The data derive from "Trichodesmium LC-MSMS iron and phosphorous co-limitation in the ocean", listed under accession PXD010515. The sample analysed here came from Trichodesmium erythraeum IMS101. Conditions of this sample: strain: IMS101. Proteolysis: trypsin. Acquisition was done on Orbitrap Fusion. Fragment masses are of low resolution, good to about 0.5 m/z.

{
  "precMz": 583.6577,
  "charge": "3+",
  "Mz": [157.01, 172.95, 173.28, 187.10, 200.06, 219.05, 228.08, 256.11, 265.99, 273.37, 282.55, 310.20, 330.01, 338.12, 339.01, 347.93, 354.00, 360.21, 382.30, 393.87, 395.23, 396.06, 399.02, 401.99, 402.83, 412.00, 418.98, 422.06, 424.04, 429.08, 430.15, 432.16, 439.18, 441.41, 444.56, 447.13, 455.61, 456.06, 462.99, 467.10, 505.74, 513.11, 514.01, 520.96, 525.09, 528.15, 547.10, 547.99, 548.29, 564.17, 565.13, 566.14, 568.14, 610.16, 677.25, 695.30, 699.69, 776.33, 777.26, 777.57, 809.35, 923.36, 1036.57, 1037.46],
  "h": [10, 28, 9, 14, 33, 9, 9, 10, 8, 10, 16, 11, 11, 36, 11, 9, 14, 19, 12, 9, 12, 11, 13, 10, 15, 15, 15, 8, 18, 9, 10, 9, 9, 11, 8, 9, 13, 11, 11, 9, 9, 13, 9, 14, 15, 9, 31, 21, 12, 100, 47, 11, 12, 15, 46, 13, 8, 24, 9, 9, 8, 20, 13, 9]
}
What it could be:
* NIGEVLSLFVIPEYR (prob. 0.99)
Molecular formula: C82H129N19O23
Precursor error: +0.2 ppm
Intensity explained: 41%
Bonds covered: 9 of 14
From protein: GCN5-related N-acetyltransferase (Tery_0901, Q117M2)
Position in protein: 66-80
Species: Trichodesmium erythraeum
Residues whose order the peaks leave open: N1-I2, G3-V5, L6-S7, Y14-R15
Ion assignments: 157.01 y(1)-H2O, 200.06 a(2), 228.08 b(2), 282.55 y(4)²⁺, 338.12 y(2), 467.10 y(3), 513.11 b(5), 564.17 y(4), 565.13 y(4) isotope, 677.25 y(5), 695.30 b(7)-H2O, 776.33 y(6), 777.26 y(6) isotope, 923.36 y(7), 1036.57 y(8), 1037.46 y(8) isotope